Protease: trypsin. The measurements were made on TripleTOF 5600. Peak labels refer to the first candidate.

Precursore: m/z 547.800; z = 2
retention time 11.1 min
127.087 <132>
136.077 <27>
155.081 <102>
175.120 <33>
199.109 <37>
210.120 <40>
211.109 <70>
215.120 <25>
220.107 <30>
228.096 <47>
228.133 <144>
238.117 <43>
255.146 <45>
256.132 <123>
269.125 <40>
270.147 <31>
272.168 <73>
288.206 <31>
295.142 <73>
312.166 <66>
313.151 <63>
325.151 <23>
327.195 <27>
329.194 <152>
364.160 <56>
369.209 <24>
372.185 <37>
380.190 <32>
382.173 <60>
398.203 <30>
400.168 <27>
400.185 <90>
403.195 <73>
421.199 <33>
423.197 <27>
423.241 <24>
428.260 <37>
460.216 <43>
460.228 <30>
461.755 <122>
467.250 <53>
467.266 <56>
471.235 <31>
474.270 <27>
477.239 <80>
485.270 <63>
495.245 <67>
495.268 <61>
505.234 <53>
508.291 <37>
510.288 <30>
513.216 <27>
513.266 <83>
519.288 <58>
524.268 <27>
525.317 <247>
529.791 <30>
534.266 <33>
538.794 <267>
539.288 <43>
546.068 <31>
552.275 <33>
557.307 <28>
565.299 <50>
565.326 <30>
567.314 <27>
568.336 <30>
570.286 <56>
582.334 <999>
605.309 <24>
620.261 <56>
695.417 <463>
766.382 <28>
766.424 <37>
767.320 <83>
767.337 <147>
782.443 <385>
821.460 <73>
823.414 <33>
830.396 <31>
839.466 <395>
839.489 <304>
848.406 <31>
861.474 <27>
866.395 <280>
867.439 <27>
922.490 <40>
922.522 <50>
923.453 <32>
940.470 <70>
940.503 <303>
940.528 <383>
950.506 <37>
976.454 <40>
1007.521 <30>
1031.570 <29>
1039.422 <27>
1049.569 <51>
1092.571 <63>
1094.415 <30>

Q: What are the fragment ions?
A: 175.12 = y1, 272.17 = y2, 329.19 = y3, 428.26 = y4, 525.32 = y5, 582.33 = y6, 695.42 = y7, 782.44 = y8, 839.47 = y9, 940.53 = y10, 519.29 = y11^2+, 155.08 = b2, 256.13 = b3, 313.15 = b4, 400.19 = b5, 513.27 = b6, 570.29 = b7, 766.42 = b9, 255.15 = y2-NH3, 312.17 = y3-NH3, 508.29 = y5-NH3, 565.30 = y6-NH3, 821.46 = y9-H2O, 922.52 = y10-H2O, 461.76 = y10-H2O^2+, 510.29 = y11-H2O^2+, 238.12 = b3-H2O, 295.14 = b4-H2O, 382.17 = b5-H2O, 552.28 = b7-H2O, 127.09 = a2, 228.13 = a3, 372.19 = a5, 485.27 = a6, 538.79 = prec-H2O^2+, 539.29 = prec-NH3^2+, 199.11 = internal PT

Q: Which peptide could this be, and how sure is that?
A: GPTGSIGPVGPR (secure, 99%)